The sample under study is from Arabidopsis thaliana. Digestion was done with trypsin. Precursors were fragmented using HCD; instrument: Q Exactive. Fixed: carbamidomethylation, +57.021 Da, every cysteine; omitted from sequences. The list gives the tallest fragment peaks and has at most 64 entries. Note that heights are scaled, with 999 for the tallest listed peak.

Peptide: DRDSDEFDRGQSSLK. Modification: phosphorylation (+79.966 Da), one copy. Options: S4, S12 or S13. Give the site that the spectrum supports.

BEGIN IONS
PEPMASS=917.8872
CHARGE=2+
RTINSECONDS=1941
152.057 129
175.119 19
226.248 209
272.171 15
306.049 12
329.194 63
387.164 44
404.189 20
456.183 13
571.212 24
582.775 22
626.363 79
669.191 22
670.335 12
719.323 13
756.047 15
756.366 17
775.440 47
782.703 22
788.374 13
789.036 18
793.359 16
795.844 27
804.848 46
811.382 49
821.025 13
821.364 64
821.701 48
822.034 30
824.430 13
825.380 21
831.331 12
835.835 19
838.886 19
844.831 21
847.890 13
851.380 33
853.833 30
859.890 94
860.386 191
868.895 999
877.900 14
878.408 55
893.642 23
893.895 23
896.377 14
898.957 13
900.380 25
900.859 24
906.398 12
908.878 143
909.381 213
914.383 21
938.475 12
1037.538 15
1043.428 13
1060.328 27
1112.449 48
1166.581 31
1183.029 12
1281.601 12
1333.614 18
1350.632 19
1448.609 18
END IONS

S4 is the modified position, so the peptide reads DRDS[+79.9663]DEFDRGQSSLK. The evidence from y7 at 775.440, b8 at 1060.328 and y10 at 1166.581 fits S4 and not S12. The ion evidence from y7 at 775.440, b8 at 1060.328 and y10 at 1166.581 matches a modified S4 and not a modification on S13.

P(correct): 0.99
What each peak is: parent-H3PO4++ 868.895, parent-NH3++ 909.381, parent-H2O++ 908.878, y14-H3PO4++ 811.382, y7 775.440, b3 387.164, y10 1166.581, b14-H3PO4++ 795.844, b8 1060.328, b5-H3PO4 571.212, b5 669.191, b14++ 844.831, b14-H2O++ 835.835, y12-H3PO4 1350.632, y12 1448.609, y9 1037.538, b4-H3PO4 456.183, y11 1281.601